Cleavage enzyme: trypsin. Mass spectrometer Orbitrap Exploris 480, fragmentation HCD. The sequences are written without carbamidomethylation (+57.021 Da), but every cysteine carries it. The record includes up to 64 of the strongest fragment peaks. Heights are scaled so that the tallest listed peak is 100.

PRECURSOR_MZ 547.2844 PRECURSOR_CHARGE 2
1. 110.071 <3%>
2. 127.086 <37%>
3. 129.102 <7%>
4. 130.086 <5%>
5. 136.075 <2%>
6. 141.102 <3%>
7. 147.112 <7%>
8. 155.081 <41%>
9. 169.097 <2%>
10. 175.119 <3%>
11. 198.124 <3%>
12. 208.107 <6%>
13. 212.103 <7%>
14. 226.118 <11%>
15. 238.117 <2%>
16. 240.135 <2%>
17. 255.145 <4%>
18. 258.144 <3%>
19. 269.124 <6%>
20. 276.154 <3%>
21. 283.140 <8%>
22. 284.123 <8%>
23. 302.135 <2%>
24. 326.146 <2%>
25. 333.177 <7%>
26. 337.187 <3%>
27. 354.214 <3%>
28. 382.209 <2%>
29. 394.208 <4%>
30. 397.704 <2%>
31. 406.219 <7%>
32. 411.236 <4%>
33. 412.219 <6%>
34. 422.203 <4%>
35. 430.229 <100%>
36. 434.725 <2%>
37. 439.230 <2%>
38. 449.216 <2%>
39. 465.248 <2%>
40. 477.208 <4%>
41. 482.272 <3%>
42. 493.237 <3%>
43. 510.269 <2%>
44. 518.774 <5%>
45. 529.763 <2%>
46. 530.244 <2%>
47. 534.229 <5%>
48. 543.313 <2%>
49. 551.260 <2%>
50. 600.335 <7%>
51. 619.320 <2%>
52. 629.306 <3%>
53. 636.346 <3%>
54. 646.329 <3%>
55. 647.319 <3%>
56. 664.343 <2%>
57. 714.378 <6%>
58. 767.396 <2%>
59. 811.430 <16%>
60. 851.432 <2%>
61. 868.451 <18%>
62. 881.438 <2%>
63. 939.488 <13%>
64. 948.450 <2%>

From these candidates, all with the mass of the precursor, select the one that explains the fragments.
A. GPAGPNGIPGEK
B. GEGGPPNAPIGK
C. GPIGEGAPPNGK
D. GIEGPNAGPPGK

A, peptide GPAGPNGIPGEK.

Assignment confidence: 0.99
Fragment annotation: 430.229 y4, 155.081 b2, 127.086 a2, 868.451 y9, 811.430 y8, 939.488 y10, 226.118 b3, 283.140 b4, 284.123 internal-PGE, 129.102 y1-H2O, 600.335 y6, 147.112 y1, 212.103 internal-PN, 406.219 y8^2, 333.177 y3, 208.107 b3-H2O, 269.124 internal-GPN, 412.219 y4-H2O, 714.378 y7, 518.774 y11^2, 130.086 y1-NH3, 534.229 b7-NH3, 477.208 b6-NH3, 255.145 a4, 198.124 a3, 636.346 a8, 276.154 y2, 646.329 b8-H2O, 141.102 internal-PA-CO, 258.144 y2-H2O, 647.319 b8-NH3, 382.209 internal-PNGI, 326.146 internal-GPNG, 434.725 y9^2, 851.432 y9-NH3, 169.097 internal-PA, 397.704 y8-NH3^2, 543.313 y5, 664.343 b8, 551.260 b7